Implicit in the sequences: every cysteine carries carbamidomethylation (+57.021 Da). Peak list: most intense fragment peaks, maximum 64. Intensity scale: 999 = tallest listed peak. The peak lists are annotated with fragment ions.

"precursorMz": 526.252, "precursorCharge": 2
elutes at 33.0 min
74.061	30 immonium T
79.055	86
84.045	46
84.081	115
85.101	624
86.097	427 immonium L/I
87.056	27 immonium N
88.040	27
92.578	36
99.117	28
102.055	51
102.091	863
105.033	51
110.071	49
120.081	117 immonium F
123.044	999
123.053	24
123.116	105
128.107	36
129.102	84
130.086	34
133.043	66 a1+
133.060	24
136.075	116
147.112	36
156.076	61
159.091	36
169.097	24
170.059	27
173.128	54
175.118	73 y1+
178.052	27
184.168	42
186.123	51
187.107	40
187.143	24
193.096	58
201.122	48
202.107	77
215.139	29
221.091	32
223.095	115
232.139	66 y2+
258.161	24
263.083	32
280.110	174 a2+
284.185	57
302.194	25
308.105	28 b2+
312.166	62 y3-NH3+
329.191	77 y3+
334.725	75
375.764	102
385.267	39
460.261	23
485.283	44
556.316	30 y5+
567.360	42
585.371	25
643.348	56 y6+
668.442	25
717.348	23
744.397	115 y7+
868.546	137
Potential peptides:
  CFTSNLPGR (75%)
Precursor neutral mass: 1050.489 Da

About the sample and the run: Sampled organism(s): Homo sapiens. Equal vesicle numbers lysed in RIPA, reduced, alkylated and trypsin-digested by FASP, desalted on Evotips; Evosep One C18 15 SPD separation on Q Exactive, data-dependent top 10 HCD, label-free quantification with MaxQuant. Proteins were proteolysed with trypsin. Spectra were recorded on Q Exactive using HCD fragmentation.